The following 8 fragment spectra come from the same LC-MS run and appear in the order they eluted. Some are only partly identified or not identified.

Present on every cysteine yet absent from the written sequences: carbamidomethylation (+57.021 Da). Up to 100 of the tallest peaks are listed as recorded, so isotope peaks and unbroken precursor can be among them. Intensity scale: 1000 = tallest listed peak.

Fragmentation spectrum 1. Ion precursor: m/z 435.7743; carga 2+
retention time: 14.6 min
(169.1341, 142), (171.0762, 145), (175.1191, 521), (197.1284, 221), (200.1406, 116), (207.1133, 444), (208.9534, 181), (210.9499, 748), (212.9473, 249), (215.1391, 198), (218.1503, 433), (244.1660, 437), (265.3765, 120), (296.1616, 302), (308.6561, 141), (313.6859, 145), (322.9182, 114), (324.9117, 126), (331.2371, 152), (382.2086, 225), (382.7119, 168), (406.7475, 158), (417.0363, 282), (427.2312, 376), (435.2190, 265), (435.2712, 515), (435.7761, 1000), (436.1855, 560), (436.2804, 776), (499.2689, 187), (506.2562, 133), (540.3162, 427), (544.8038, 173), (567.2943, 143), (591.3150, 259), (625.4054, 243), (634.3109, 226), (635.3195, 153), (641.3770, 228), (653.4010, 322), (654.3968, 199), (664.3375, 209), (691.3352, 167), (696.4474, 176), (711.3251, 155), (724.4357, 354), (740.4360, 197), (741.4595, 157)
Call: unknown
Observed mass: 869.534 Da

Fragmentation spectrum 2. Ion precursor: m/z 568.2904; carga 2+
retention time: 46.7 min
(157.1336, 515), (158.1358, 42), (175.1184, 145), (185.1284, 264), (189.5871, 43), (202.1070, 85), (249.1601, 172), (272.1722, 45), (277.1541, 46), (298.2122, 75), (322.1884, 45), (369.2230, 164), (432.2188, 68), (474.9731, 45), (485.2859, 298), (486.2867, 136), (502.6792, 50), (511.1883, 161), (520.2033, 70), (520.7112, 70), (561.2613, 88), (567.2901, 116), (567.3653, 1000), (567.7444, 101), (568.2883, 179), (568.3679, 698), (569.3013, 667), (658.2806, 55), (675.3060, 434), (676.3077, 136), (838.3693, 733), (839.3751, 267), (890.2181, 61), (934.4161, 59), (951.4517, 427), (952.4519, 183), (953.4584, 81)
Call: unidentified
Observed mass: 1134.566 Da

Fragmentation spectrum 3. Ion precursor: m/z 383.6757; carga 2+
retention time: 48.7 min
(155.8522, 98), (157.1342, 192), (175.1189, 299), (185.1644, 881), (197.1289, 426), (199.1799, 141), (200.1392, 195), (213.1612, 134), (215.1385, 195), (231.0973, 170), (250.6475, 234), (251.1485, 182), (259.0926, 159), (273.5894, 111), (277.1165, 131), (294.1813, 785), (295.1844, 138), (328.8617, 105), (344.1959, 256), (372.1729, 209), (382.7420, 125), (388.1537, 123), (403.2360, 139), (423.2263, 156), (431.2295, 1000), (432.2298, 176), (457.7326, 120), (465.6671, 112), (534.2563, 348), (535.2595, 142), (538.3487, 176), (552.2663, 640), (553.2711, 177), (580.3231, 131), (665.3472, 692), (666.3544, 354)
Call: no reliable match
Observed mass: 765.337 Da

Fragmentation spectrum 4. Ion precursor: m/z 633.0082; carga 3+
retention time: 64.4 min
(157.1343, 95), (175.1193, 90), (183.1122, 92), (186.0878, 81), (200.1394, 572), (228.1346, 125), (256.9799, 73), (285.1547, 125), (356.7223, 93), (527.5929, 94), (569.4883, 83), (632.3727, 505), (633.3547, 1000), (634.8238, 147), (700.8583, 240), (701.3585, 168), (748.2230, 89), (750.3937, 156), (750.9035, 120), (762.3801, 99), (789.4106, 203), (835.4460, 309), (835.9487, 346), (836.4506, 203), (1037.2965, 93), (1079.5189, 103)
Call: NIGIVAHIDAGKTTTTER - moderate; NLGIVAHIDAGKTTTTER - very low
I/L variants: identical fragment masses.
Observed mass: 1896.003 Da
Peak annotations for the leading candidate:
* 175.1193 = y1
* 200.1394 = a2
* 228.1346 = b2
* 285.1547 = b3
* 700.8583 = y13 2+
* 701.3585 = y13 2+ 13C
* 750.3937 = y14 2+
* 835.4460 = y16 2+
* 835.9487 = y16 2+ 13C
* 836.4506 = y16 2+ 13C2
* 1079.5189 = y10

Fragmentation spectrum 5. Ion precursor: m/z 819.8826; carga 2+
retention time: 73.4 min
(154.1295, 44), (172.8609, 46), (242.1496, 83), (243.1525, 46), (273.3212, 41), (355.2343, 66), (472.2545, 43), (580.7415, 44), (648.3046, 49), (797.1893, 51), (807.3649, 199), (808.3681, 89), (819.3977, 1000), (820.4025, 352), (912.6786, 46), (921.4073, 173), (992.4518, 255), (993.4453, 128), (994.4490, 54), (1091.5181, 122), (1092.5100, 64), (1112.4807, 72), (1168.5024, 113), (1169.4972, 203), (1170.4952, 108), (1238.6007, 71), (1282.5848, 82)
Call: unknown
Observed mass: 1637.751 Da

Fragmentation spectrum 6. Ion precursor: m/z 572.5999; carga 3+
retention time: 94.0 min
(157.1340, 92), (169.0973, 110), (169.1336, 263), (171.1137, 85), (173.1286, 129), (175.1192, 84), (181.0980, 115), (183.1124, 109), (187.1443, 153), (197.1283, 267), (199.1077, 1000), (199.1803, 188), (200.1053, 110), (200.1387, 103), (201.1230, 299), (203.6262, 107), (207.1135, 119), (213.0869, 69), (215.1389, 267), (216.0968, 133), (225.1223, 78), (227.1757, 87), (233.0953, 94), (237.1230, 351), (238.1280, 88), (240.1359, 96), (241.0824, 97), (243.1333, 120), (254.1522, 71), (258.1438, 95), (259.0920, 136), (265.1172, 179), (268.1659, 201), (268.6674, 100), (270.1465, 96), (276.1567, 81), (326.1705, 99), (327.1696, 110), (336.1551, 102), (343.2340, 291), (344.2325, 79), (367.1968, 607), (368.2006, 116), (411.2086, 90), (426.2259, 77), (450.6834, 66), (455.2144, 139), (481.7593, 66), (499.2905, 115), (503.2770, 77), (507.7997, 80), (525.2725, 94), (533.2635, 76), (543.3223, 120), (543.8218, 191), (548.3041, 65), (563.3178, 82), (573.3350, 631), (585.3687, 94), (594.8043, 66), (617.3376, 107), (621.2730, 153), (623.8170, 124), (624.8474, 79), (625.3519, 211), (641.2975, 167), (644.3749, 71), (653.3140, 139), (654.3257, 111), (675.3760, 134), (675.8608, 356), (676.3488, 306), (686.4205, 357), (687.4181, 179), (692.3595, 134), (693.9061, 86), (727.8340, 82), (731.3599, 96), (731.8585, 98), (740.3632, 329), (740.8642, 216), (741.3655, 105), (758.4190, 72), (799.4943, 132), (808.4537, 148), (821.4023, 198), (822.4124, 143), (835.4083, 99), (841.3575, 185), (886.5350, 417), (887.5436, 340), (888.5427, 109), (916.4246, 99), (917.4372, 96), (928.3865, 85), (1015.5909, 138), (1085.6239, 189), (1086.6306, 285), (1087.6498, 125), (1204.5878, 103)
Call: unknown
Observed mass: 1714.778 Da

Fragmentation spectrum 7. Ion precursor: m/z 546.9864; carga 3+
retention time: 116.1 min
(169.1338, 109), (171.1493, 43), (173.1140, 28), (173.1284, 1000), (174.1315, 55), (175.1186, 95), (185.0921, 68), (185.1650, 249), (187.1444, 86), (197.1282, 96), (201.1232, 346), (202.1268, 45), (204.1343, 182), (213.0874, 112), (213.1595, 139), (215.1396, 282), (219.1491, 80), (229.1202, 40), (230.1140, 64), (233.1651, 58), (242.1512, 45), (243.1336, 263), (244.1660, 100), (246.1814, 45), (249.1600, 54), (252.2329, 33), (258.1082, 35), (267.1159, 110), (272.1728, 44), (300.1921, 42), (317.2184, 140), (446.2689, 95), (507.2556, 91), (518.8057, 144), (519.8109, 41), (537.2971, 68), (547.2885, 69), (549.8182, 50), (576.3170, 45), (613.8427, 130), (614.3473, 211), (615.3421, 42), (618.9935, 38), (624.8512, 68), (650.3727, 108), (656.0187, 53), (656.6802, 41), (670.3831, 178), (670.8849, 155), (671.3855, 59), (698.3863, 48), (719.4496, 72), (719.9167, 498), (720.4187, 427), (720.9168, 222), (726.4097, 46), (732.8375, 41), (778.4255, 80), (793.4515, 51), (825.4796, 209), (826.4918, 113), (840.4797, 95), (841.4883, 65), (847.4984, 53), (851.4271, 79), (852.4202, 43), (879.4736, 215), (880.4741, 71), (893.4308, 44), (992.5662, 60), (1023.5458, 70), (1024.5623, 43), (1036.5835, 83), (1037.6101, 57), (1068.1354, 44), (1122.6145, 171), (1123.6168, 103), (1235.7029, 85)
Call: TVVIELRVDPAELGK - high
Molecular formula: C73H127N19O23 | Monoisotopic mass: 1637.9352 Da | Taxon: Aquifex aeolicus | Observed mass: 1637.937 Da | Order not fixed by the main ion series: T1-V2, E5-D9, P10-E12, G14-K15
Peak annotations:
* 173.1284 = a2
* 174.1315 = a2 13C
* 201.1232 = b2
* 202.1268 = b2 13C
* 204.1343 = y2
* 300.1921 = b3
* 317.2184 = y3
* 613.8427 = y11 2+
* 614.3473 = y6
* 670.3831 = y12 2+
* 670.8849 = y12 2+ 13C
* 671.3855 = y12 2+ 13C2
* 719.9167 = y13 2+
* 720.4187 = y13 2+ 13C
* 720.9168 = y13 2+ 13C2

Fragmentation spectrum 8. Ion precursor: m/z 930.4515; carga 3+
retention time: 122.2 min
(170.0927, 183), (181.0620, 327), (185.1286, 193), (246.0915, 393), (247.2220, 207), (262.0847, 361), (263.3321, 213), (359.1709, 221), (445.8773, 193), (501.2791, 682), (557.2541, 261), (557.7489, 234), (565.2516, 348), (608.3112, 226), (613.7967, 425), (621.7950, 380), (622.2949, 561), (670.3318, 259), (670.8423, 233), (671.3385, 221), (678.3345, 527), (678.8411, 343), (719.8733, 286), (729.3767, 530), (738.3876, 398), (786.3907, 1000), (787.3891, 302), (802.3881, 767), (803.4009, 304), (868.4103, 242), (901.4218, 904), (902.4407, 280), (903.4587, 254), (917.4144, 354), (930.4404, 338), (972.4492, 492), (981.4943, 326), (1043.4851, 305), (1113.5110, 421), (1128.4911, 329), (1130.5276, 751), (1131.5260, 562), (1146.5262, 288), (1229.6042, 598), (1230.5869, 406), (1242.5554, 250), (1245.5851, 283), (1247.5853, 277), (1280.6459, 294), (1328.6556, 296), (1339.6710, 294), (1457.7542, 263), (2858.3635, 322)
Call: no peptide assigned
Observed mass: 2788.333 Da

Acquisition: Sample source (organism): Aquifex aeolicus. The sample: strain: VF5; material: cells; medium: SME mineral medium with H2/CO2 and thiosulfate; time: late exponential phase; extract: soluble fraction. The digesting enzyme was trypsin. Fragmentation: HCD; instrument: Q Exactive.